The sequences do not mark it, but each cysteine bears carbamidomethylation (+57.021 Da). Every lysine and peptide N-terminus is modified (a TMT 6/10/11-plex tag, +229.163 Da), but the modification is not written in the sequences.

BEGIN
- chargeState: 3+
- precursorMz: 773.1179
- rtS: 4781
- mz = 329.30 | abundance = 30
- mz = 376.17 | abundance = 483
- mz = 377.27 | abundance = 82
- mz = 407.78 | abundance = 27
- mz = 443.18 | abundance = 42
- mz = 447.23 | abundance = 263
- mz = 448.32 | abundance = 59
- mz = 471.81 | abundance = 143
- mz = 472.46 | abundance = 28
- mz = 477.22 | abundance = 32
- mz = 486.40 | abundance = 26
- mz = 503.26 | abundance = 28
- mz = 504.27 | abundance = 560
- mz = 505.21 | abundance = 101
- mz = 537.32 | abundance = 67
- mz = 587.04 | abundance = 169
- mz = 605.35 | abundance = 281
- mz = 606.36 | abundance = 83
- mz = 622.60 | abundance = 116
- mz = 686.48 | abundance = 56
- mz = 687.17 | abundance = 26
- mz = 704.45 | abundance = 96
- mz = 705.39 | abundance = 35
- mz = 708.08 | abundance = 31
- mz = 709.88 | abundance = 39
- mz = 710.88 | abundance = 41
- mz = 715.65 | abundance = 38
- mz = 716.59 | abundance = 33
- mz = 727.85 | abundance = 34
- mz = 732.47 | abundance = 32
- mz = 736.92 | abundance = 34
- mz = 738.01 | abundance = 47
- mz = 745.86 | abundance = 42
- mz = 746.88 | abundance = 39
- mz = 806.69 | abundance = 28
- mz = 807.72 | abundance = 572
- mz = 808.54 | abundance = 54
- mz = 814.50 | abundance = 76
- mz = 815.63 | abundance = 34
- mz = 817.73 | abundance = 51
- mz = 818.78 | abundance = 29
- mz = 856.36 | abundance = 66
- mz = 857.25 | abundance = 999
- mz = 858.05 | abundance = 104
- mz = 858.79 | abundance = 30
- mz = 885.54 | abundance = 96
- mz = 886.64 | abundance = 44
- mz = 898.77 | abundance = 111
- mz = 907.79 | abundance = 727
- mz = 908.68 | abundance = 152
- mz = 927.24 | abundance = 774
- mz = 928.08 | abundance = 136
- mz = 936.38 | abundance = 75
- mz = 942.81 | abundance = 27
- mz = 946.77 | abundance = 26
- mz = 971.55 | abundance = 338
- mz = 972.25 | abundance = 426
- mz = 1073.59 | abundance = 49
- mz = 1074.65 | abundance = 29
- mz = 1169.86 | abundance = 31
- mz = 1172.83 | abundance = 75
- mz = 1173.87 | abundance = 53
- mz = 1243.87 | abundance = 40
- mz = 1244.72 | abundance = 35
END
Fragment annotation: y1 +K (376.17), y2 +A (447.23), y3 +G (504.27), y4 +T (605.35), y5 +V (704.45), b1 +V (329.30), b6 (814.50), b7 +A (885.54), b8^2 +G (471.81), b9 +M (1073.59), b9^2 (537.32), b10^2 +V (587.04), b11^2 +A (622.60), b14^2 +QEL (807.72), b15^2 +V (857.25), b16^2 +T (907.79), b18^2 +GA (971.55), y3-H2O (486.40), b16-H2O^2 (898.77), b17-H2O^2 (927.24), a3 (503.26), y1 13C (377.27), y2 13C (448.32), y3 13C (505.21), y4 13C (606.36), y5 13C (705.39), b6 13C (815.63), b7 13C (886.64)
Shortlist:
* VAMIAVAGMVAQELVTGAK, probability 99%
Mods: only the fixed ones | Chemical formula: C97[13C]8H183N23[15N]2O28S2 | Error: +0.2 ppm | Intensity explained: 76% | Bond coverage: 12 of 18 | Protein: Plastid light harvesting protein (PECAL_2P03570, A0A8J2WT76) | Observed mass: 2316.332 Da

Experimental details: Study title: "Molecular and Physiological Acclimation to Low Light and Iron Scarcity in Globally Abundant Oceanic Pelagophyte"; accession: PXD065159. The origin of the sample is Pelagomonas calceolata. The study examines how the marine pelagophyte Pelagomonas calceolata acclimates to combined iron and light limitation. Cultures grown at high or low light and iron replete, deplete, or iron-resupplied were sampled at day and night for TMT-labelled proteomics, pooled into five TMT 10-plex sets with internal reference channels and fractionated by high-pH chromatography. Cell pellets lysed, proteins reduced, alkylated, trypsin digested, C18 desalted, TMT10plex labelled with pooled reference channels, five sets fractionated by high-pH C18 and analysed on an LTQ Orbitrap Velos. Conditions of this sample: strain: CCMP1756; material: cells; medium: Aquil synthetic seawater; mixed conditions: iron replete, deplete and resupply at high and low light, day and night, plus pooled reference; fraction: 9. Enzymatic digestion was performed using trypsin. Which instrument and fragmentation? LTQ Orbitrap Velos and CID. Fragment tolerance: 0.5 m/z.